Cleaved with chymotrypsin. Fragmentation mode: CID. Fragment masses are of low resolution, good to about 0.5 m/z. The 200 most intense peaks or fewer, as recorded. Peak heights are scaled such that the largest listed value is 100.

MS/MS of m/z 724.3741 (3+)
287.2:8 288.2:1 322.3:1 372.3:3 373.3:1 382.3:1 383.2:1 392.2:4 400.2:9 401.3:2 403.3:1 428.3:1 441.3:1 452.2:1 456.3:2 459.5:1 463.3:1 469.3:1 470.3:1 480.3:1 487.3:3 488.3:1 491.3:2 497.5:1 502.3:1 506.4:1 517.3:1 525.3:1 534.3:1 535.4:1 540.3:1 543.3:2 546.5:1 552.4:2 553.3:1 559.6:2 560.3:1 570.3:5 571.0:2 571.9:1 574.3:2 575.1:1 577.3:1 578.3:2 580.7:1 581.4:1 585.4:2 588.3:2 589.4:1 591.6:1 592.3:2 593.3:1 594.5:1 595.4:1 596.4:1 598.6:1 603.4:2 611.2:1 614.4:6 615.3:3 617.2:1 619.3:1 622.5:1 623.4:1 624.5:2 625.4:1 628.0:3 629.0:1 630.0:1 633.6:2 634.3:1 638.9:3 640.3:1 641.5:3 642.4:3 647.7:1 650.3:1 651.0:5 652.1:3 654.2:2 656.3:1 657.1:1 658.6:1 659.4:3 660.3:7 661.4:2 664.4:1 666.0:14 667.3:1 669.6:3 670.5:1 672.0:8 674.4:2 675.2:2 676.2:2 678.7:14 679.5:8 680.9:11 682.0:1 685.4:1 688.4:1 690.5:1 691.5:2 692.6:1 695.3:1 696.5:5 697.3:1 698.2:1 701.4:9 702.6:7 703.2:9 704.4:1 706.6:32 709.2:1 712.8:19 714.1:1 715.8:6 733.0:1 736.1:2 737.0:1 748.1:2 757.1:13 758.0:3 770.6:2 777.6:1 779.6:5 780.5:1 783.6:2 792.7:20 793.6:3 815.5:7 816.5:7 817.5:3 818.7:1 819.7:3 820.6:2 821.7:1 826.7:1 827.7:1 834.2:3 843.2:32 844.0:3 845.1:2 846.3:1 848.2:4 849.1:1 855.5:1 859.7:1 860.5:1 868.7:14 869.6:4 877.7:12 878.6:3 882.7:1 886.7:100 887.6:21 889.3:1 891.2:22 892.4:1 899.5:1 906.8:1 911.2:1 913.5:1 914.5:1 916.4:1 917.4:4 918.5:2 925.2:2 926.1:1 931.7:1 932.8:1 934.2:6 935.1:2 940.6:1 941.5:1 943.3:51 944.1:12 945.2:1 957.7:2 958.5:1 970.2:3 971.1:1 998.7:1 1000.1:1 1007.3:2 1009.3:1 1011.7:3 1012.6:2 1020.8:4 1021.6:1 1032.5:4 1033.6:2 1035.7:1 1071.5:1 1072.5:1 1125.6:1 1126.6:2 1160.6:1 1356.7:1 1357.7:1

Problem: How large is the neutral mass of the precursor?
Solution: From (m/z − 1.00728) × 3 we get 2170.100 Da.

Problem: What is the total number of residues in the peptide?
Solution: Its length is 20 residues.

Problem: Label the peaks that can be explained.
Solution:
| m/z | ion |
|---|---|
| 614.4 | y5+ |
| 701.4 | y6+ |
| 816.5 | y7+ |
| 917.4 | y8+ |
| 1032.5 | y9+ |
| 757.1 | y13++ |
| 792.7 | y14++ |
| 843.2 | y15++ |
| 886.7 | y16++ |
| 943.3 | y17++ |
| 1007.3 | y18++ |
| 287.2 | b3+ |
| 400.2 | b4+ |
| 487.3 | b5+ |
| 588.3 | b6+ |
| 659.4 | b7+ |
| 815.5 | b8+ |
| 628.0 | b12++ |
| 970.2 | b18++ |
| 680.9 | b19+++ |
| 877.7 | y16-H2O++ |
| 642.4 | b7-NH3+ |
| 372.3 | a4+ |
| 666.0 | y18-H2O+++ or y18-NH3+++ |
| 678.7 | b13++ or y12++ |
| 401.3 | b4+ isotope |
| 488.3 | b5+ isotope |
| 615.3 | y5+ isotope |
| 817.5 | y7+ isotope |
| 918.5 | y8+ isotope |
| 1033.6 | y9+ isotope |

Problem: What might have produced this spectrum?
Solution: TGQISTARPVQDTDSPRQTL
Est. probability: 0.99

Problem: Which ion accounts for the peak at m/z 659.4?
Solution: That's b7+ at m/z 659.4, in other words the first 7 residues (TGQISTA), charge 1+.

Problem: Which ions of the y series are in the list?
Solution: y5, y6, y7, y8, y9, y13, y14, y15, y16, y17 and y18.